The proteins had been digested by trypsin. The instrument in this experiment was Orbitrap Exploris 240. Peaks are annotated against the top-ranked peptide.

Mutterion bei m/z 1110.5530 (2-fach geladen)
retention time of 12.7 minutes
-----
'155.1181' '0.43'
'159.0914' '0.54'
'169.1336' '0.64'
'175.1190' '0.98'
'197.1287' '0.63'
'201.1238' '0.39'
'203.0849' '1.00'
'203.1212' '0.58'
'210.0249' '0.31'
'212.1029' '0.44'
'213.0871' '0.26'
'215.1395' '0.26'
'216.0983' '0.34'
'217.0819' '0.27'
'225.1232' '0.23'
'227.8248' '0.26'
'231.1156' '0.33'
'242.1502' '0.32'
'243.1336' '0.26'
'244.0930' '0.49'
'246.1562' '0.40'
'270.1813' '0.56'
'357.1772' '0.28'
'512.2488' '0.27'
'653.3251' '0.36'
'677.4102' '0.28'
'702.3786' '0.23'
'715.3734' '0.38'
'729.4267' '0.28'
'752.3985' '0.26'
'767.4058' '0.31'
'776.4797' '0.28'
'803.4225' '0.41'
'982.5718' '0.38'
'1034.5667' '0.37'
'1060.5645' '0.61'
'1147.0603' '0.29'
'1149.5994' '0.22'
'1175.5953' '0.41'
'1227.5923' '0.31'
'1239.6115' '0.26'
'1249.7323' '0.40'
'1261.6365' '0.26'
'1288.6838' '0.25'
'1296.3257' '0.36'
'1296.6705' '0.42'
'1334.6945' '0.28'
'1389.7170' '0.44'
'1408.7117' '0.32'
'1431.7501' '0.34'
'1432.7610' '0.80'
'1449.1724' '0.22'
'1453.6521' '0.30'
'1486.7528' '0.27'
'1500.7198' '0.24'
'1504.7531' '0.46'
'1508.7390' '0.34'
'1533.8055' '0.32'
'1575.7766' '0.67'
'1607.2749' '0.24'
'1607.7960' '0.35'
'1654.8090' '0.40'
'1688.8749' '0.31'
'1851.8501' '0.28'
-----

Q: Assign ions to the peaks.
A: 175.1190 -> y1, 702.3786 -> y6, 803.4225 -> y7, 1060.5645 -> y10, 1175.5953 -> y11, 1288.6838 -> y12, 1389.7170 -> y13, 1504.7531 -> y14, 1575.7766 -> y15, 1688.8749 -> y16, 1486.7528 -> y14-H2O, 1500.7198 -> b15-H2O

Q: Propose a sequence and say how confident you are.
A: TSTNQLADTLDSAVTAVDIER (secure, 99%)

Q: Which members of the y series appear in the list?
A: y1, y6, y7, y10, y11, y12, y13, y14, y15 and y16.

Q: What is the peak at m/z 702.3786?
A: m/z 702.3786 is labelled y6, which refers to the last 6 residues (AVDIER), charge 1+.

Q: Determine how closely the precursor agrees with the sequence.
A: The calculated value is m/z 1110.5531, and the resulting error is -0.1 ppm.

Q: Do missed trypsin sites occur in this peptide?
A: The peptide contains none.